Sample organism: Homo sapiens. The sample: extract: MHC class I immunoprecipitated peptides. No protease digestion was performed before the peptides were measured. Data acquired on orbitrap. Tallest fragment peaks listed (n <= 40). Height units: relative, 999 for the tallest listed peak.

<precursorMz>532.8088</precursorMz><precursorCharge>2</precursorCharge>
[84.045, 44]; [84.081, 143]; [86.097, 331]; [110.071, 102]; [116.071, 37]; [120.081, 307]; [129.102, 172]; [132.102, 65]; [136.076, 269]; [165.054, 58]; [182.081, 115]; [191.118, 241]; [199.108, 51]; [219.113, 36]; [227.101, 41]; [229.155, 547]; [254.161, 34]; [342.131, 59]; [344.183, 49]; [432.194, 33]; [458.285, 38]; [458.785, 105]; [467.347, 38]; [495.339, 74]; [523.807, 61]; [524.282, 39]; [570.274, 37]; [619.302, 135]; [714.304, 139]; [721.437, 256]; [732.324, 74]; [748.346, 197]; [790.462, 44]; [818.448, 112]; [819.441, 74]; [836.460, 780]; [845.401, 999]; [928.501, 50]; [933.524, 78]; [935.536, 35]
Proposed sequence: RPKLPEDPL
How sure: 99%
Other candidates: none found
Intensity explained: 47%; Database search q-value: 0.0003; Organism: Homo sapiens
Fragment annotation: y1 (132.10); y2 (229.16); y3 (344.18); y5 (570.27); b2 (254.16); b4 (495.34); b6 (721.44); b7 (836.46); b8 (933.52); b7-H2O (818.45); b7-NH3 (819.44); a4 (467.35); precursor-H2O++ (523.81); int PE-CO (199.11); int PE (227.10); int PED (342.13); E-H2O immonium (84.05); K-NH3 immonium (84.08); L/I immonium (86.10)